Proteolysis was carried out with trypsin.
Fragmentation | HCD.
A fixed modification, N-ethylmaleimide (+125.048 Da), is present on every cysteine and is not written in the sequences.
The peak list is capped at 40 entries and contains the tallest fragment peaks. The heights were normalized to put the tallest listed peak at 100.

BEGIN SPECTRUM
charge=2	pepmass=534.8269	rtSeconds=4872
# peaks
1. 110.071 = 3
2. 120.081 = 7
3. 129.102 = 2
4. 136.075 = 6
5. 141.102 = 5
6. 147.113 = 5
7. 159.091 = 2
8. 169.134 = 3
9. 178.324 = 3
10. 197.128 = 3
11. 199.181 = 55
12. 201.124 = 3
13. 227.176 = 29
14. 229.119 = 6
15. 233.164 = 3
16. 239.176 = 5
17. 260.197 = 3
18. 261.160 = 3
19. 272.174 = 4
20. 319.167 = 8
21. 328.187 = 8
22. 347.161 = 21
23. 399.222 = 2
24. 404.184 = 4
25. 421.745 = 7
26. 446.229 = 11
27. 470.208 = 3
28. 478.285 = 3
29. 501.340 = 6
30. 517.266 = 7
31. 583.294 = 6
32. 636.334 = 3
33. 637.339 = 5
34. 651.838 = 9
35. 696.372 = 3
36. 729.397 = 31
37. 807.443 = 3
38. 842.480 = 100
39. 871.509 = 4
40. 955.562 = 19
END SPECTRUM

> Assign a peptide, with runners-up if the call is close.
LLLCAGLIK, 99%

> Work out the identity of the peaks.
129.102 = y(1)-18 | 147.113 = y(1) | 199.181 = a(2) | 227.176 = b(2) | 260.197 = y(2) | 421.745 = y(7)^2 | 470.208 = internal LCAG | 478.285 = y(8)^2 | 501.340 = y(5) | 696.372 = b(6) | 729.397 = y(6) | 842.480 = y(7) | 955.562 = y(8)